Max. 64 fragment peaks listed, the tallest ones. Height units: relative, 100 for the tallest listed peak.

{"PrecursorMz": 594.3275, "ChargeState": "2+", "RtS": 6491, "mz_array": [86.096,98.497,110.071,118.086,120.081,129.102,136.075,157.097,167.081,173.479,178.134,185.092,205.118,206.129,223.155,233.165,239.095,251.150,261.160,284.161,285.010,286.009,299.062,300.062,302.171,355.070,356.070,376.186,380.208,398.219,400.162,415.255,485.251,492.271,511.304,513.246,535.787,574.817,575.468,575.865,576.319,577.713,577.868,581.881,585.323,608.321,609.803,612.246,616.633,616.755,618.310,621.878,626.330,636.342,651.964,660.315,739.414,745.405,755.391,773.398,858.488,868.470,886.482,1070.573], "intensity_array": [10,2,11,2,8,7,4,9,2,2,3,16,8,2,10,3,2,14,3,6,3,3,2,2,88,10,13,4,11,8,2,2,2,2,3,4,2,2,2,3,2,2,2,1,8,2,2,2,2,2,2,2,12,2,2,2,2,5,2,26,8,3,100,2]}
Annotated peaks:
- 118.086: y1
- 205.118: y2
- 302.171: y3
- 415.255: y4
- 251.150: b2
- 398.219: b3
- 511.304: b4
- 626.330: b5
- 773.398: b6
- 886.482: b7
- 492.271: b8^2
- 1070.573: b9
- 535.787: b9^2
- 284.161: y3-18
- 380.208: b3-18
- 608.321: b5-18
- 755.391: b6-18
- 868.470: b7-18
- 223.155: a2
- 745.405: a6
- 858.488: a7
- 585.323: precursor-18^2
- 157.097: internal PS-28
- 167.081: internal PS-18
- 185.092: internal PS
- 233.165: internal LF-28
- 261.160: internal LF
- 376.186: internal FID
- 86.096: L/I immonium
- 110.071: H immonium
- 120.081: F immonium
Sequences that fit: {"HLFIDFLPSV": "99%"}
Modified residues: none; Molecular formula: C59H86N12O14; Calculated monoisotopic mass: 1186.6386 Da; Share of listed intensity explained: 80%; Cleavages seen: 8 of 9; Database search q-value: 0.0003; Observed mass: 1186.640 Da

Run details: The biological material was derived from Homo sapiens. Conditions of this sample: run type: fraction series; strain: SK-N-MC expressing HLA-A*02:01; material: cells; health: Ewing sarcoma; treatment: interferon gamma; dose: 100 IU/mL; time: 24 h; extract: HLA class I peptides (bb7.2 immunoprecipitation); fraction: 9. No protease step here; the peptides were measured undigested. Mass spectrometer: Orbitrap Fusion. Fragmentation method: HCD.